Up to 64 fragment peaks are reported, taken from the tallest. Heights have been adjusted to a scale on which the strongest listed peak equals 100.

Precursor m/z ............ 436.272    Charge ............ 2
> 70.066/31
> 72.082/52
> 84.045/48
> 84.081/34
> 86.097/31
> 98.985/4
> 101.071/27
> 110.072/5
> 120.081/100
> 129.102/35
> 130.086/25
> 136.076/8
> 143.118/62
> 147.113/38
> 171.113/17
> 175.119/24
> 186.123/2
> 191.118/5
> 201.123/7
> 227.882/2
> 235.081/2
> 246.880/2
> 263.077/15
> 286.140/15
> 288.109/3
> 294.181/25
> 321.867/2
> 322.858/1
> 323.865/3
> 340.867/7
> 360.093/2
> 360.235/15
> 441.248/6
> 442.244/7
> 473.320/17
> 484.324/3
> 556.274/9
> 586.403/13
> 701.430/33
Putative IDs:
* AVDLLGKR (prob. 99%)
Modified residues: none; Chemical formula: C38H70N12O11; Calculated monoisotopic mass: 870.5287 Da; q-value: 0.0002; Neutral mass: 870.529 Da; Stretches of unproven order: A1-V2, G6-K7
Assignments: y1 at 175.12; y3 at 360.24; y4 at 473.32; y5 at 586.40; y6 at 701.43; b2 at 171.11; b3 at 286.14; a2 at 143.12; imm(V) at 72.08; imm(K-NH3) at 84.08; imm(L/I) at 86.10

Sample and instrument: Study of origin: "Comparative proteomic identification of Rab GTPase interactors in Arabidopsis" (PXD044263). Sample from Arabidopsis thaliana. Enzyme: trypsin. Run on Q Exactive.